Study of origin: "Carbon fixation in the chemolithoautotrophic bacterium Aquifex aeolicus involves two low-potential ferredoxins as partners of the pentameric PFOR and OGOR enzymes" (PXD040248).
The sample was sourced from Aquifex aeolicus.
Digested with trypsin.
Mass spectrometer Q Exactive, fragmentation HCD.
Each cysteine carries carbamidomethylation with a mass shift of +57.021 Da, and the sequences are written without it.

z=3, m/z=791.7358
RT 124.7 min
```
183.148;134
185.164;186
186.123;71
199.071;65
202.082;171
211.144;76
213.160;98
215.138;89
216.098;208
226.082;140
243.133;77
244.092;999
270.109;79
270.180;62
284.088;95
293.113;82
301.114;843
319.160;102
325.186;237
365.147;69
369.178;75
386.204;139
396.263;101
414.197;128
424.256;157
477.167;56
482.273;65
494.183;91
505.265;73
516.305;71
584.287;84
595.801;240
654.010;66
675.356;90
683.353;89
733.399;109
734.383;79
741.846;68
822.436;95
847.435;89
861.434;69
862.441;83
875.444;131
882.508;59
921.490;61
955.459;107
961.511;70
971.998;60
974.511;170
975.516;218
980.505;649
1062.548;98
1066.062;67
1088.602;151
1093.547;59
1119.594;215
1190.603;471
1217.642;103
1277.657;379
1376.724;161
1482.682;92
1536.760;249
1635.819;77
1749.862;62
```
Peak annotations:
y6: 733.40
y8: 961.51
y10: 1119.59
y12: 1277.66
y13: 1376.72
y14: 1536.76
y15: 1635.82
y16: 1749.86
y16(2+): 875.44
y18(2+): 980.51
b2: 244.09
b3: 301.11
b4: 414.20
y18-NH3(2+): 972.00
b2-H2O: 226.08
b3-NH3: 284.09
a2: 216.10
a4: 386.20
internal LP-CO: 183.15
internal LP: 211.14
internal TL: 215.14
internal PIN: 325.19
internal PINV: 424.26
internal PINVC: 584.29
internal PINVCV: 683.35
Best match: NEGLPINVCVSAGTLDEESLKK - confident
Modifications: only the fixed ones
Formula: C100H169N27O37S
Calculated mass: 2372.1893 Da
Intensity explained: 57%
Cleavages seen: 11 of 21
Species: Aquifex aeolicus
Precursor neutral mass: 2372.186 Da
Further peaks fit a co-eluting peptide: SNYEILQDISVDGK/2 at m/z 790.89, with b2 202.08, y3 319.16, b3 365.15, y8 861.43, y9 974.51